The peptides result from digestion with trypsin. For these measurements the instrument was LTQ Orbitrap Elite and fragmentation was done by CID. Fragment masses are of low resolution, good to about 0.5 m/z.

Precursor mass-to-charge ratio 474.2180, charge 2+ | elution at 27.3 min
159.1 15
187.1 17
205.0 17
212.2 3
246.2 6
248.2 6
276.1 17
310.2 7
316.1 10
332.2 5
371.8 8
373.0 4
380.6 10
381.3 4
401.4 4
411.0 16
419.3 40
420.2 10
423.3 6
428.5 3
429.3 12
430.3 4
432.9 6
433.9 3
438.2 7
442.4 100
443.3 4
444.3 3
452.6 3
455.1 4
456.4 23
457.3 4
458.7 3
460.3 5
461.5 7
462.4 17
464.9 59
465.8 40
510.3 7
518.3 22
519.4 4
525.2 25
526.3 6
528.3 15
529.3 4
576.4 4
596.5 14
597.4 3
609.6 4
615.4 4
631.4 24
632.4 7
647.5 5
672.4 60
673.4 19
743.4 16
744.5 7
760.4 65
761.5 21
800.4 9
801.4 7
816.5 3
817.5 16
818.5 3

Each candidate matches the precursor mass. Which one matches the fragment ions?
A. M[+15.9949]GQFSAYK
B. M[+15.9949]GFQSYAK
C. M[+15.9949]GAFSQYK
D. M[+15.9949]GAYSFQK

The answer is C.

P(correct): 99%
Marked peaks:
mz,ion
187.1,b2-H2O+
205.0,b2+
248.2,a3+
276.1,b3+
310.2,y2+
423.3,b4+
438.2,y3+
464.9,p-H2O++
510.3,b5+
525.2,y4+
526.3,y4+ M+1
672.4,y5+
673.4,y5+ M+1
743.4,y6+
744.5,y6+ M+1
800.4,y7+
801.4,b7+